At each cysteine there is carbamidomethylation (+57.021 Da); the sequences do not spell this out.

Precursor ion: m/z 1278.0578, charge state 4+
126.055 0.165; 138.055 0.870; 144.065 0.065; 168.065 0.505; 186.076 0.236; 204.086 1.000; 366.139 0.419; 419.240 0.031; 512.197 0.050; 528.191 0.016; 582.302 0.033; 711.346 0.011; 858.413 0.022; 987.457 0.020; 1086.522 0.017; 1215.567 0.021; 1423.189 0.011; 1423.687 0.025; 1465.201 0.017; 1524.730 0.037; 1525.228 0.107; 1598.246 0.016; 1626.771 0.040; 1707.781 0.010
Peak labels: 419.240: y3, 582.302: y4, 711.346: y5, 858.413: y6, 987.457: y7, 1086.522: y8, 1215.567: y9, 138.055: ox HexNAc fragment, 144.065: ox HexNAc fragment, 168.065: ox HexNAc-2H2O, 186.076: ox HexNAc-H2O, 204.086: ox HexNAc, 366.139: ox HexHexNAc, 512.197: ox HexHexNAcFuc, 528.191: ox Hex2HexNAc, 1423.189: Y0^2, 1524.730: Y1^2, 1423.687: Y0^2+i, 1525.228: Y1^2+i
Proposed peptide: LSVECANKTESALNIEVEFEYPFR, glycosylated (about 2264 Da of glycan, composition uncertain)
Assignment confidence: probable, 90%

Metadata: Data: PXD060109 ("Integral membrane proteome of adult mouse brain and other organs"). In terms of species, the sample is from Mus musculus. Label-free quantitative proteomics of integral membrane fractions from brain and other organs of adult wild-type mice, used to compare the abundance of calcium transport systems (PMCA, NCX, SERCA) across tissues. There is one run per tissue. The sample: genotype: wild type; material: forebrain; extract: integral membrane fraction (carbonate-extracted); time: adult. Digest: trypsin.